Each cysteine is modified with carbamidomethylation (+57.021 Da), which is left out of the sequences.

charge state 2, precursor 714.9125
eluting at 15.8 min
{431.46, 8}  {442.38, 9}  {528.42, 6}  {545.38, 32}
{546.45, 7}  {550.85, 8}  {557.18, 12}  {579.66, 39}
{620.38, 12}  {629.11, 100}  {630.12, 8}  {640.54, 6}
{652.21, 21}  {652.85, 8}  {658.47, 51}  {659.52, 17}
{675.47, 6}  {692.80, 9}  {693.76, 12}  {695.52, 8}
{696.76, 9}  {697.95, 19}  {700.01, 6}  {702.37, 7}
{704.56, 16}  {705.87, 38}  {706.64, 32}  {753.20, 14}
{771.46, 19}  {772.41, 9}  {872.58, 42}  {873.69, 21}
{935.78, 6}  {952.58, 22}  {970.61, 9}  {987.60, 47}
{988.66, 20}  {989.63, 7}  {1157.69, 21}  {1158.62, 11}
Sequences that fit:
1. TAVGLDTILNQKR	99%
Mods: none; Monoisotopic mass: 1427.8096 Da; Error: +0.6 ppm; Matched intensity: 67%; Measured neutral mass: 1427.810 Da; Residues whose order the peaks leave open: T1-A2, T7-I8, Q11-R13
Assigned peaks: 431.46 y3; 442.38 b5; 528.42 y4-NH3; 545.38 y4; 546.45 y4+i; 550.85 y9(2+); 579.66 y10(2+); 629.11 y11(2+); 658.47 y5; 659.52 y5+i; 705.87 p-H2O(2+); 771.46 b8 or y6; 872.58 y7; 873.69 y7+i; 970.61 y8-NH3 or a10; 987.60 y8; 988.66 y8+i; 1157.69 y10; 1158.62 y10+i

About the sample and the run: Cell pellets lysed in LDS buffer with bead-beating, short SDS-PAGE migration, in-gel trypsin digestion, nanoLC C18 gradient, LTQ-Orbitrap XL MS/MS. Enzymatic digestion was performed using trypsin. Fragment masses are of low resolution, good to about 0.5 m/z.